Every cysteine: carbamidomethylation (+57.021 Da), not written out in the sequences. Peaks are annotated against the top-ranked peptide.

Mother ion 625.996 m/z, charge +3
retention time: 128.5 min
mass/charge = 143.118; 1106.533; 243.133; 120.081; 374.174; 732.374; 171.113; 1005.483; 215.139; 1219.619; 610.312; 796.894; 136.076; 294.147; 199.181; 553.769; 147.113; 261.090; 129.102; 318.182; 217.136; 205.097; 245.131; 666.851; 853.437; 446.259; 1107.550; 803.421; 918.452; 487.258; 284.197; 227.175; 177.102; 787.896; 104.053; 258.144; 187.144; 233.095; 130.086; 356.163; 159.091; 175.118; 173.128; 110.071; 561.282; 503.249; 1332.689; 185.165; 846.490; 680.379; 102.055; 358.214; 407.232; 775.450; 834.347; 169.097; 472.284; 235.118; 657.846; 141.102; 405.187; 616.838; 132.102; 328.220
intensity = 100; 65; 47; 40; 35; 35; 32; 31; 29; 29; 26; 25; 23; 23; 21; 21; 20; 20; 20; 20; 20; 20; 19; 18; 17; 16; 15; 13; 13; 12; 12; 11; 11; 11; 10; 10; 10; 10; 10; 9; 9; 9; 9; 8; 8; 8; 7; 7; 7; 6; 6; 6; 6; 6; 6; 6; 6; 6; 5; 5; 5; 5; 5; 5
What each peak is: immonium E (102.055), immonium M (104.053), y1-H2O (129.102), y1-NH3 (130.086), a2 (143.118), y1 (147.113), b2 (171.113), int LT-CO (187.144), int II-CO (199.181), int LT (215.139), int ML-CO (217.136), int II (227.175), int EM-CO (233.095), int IE (243.133), int ML (245.131), y2-H2O (258.144), int EM (261.090), b3 (284.197), int LLT (328.220), int IEM-H2O (356.163), int MLL (358.214), int IEM (374.174), y4 (446.259), int IIEM (487.258), y9^2+ (503.249), y10^2+ (553.769), y5 (561.282), y11^2+ (610.312), y12-H2O^2+ (657.846), y12^2+ (666.851), y13^2+ (732.374), y14-H2O^2+ (787.896), y14^2+ (796.894), y7 (803.421), y15^2+ (853.437), y8 (918.452), y9 (1005.483), y10 (1106.533), y11 (1219.619), y12 (1332.689)
Call: GIIEMLLTSDNKDGLEK [0.99]
Mods: none | Monoisotopic mass: 1874.9659 Da | Explained intensity: 76% | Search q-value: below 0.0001 | Source protein: Beta-galactosidase-1-like protein 2 (Glb1l2, Q3UPY5) | Residues: 223-239 | Protein's organism: Mus musculus | Observed mass: 1874.966 Da

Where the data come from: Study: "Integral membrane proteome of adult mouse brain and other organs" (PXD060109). Sample species: Mus musculus. Conditions of this sample: genotype: wild type; material: kidney; extract: integral membrane fraction (carbonate-extracted); time: adult. Enzymatic digestion was performed using trypsin.